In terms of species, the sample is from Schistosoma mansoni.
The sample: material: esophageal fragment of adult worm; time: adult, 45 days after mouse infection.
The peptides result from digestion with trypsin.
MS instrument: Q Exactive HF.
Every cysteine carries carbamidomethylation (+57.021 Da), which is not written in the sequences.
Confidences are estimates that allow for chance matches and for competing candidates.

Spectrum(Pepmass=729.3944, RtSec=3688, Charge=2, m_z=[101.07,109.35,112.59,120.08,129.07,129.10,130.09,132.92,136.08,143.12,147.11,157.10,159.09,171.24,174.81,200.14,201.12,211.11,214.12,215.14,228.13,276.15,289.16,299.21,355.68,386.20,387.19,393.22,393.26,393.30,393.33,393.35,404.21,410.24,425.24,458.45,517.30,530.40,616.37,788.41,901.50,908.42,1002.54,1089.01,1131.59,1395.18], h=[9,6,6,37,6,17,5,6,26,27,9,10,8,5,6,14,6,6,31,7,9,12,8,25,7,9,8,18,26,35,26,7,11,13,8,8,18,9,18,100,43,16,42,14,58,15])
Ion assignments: 147.11: y(1) | 276.15: y(2) | 404.21: y(3) | 517.30: y(4) | 616.37: y(5) | 788.41: y(7) | 901.50: y(8) | 1002.54: y(9) | 1131.59: y(10) | 157.10: b(2) | 214.12: b(3) | 130.09: y(1)-NH3 | 386.20: y(3)-H2O | 387.19: y(3)-NH3 | 129.10: a(2) | 215.14: internal TI | 228.13: internal GGI | 101.07: imm Q
Interpretation: VGGIETIGDVLQEK
Conf.: almost certain
Monoisotopic mass: 1456.7773 Da
Bond coverage: 11 of 13
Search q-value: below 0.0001
Protein: V-type proton ATPase subunit H (A0A5K4F3X0)
Residues: 208-221
Observed mass: 1456.774 Da
Order not shown by the fragments: V1-G2, G8-D9